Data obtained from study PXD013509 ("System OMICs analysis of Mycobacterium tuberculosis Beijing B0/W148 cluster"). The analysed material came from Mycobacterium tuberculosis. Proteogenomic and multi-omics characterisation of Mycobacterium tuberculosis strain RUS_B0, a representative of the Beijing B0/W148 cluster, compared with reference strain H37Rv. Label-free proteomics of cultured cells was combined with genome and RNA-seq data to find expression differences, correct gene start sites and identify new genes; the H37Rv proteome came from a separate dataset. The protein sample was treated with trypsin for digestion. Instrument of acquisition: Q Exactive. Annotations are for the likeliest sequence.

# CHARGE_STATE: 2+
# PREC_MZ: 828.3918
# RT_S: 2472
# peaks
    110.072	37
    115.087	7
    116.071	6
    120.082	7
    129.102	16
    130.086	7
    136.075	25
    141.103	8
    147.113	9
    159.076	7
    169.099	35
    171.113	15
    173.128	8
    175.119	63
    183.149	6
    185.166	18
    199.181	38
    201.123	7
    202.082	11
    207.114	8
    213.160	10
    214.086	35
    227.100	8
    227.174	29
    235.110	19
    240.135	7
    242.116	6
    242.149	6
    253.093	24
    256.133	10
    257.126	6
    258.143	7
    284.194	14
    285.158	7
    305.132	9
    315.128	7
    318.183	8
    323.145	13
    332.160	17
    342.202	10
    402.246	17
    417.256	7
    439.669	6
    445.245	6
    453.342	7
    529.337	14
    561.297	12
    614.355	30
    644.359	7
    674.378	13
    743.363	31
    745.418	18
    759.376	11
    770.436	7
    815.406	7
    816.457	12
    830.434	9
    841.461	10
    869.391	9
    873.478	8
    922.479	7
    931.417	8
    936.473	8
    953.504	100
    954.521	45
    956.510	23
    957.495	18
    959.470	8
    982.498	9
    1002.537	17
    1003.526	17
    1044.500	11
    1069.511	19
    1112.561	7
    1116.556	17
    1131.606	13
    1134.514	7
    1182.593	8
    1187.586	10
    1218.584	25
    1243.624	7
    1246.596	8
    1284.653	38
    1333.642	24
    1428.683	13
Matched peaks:
175.119: y1 +R
561.297: y5
674.378: y6 +I
745.418: y7 +A
816.457: y8 +A
1002.537: y9 +W
1333.642: y12 +DSE
323.145: b3 +GQH
305.132: b3-H2O
110.072: imm. H
Potential peptides:
- GQHDSEWAAISEVAR (prob. 0.99)
PTMs: none; Elemental formula: C70H106N22O25; Monoisotopic mass: 1654.7699 Da; Cleavages seen: 7 of 14; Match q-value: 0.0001; Protein match: Insertion element IS6110 uncharacterized 12.0 kDa protein (Rv0795, P9WKH5); Protein positions: 26-40; Organism: Mycobacterium tuberculosis; Neutral mass: 1654.769 Da